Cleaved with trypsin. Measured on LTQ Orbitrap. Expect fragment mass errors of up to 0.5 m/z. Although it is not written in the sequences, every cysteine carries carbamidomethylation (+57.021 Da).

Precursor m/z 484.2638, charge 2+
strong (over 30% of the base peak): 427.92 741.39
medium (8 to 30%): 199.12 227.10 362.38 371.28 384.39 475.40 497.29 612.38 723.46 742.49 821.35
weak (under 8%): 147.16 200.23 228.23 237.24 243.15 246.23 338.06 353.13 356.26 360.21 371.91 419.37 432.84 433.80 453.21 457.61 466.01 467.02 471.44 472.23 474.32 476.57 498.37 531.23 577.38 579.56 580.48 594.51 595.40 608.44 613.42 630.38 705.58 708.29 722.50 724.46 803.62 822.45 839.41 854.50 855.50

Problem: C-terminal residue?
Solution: Lysine, symbol K.

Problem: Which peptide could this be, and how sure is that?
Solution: LLEDHNVK (0.99)

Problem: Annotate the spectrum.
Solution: a2+ at 199.12; b2+ at 227.10; y3+ at 360.21; y6-H2O++ at 362.38; y6++ at 371.28; y7++ at 427.92; b4+ at 471.44; precursor-H2O++ at 475.40; y4+ at 497.29; y4+ isotope at 498.37; y5-NH3+ at 595.40; b5+ at 608.44; y5+ at 612.38; y5+ isotope at 613.42; b6+ at 722.50; y6-H2O+ at 723.46; y6-H2O+ isotope at 724.46; y6+ at 741.39; y6+ isotope at 742.49; b7+ at 821.35; b7+ isotope at 822.45; y7+ at 854.50; y7+ isotope at 855.50

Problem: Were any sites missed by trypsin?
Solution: Missed sites: 0.

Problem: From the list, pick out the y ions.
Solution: y3, y4, y5, y6 and y7.

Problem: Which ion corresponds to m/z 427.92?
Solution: m/z: 427.92 | Ion: y7++ | Description: the last 7 residues (LEDHNVK), charge 2+